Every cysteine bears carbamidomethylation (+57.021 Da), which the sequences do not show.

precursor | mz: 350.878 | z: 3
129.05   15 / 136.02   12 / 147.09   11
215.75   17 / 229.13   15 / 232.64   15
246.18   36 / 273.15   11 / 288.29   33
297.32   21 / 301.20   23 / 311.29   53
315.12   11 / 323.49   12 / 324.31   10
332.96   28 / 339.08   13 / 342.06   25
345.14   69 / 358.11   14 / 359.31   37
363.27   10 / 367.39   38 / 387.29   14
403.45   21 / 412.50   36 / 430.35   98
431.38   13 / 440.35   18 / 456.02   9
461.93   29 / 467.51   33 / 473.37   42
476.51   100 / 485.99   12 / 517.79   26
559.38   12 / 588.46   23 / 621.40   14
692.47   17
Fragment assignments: 147.09 (y1+) | 246.18 (y2+) | 359.31 (y3+) | 430.35 (y4+) | 215.75 (y4++) | 559.38 (y5+) | 412.50 (y7++) | 476.51 (y8++) | 621.40 (b5+) | 311.29 (b5++) | 692.47 (b6+) | 129.05 (y1-H2O+) | 229.13 (y2-NH3+) | 301.20 (a3+) | 403.45 (b7++ or y7-H2O++) | 345.14 (precursor-H2O+++) | 136.02 (Y immonium) | 431.38 (y4+ isotope)
Putative peptide: VKTYEAIVK, probability 0.99
PTMs: none; Calculated mass: 1049.6121 Da; Taxon: Staphylococcus aureus

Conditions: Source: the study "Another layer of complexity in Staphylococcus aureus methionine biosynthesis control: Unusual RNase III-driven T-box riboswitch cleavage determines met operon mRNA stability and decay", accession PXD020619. Biological source: Staphylococcus aureus subsp. aureus str. Newman. Enzyme: trypsin. The peptide ions were fragmented by CID. Expect fragment mass errors of up to 0.5 m/z.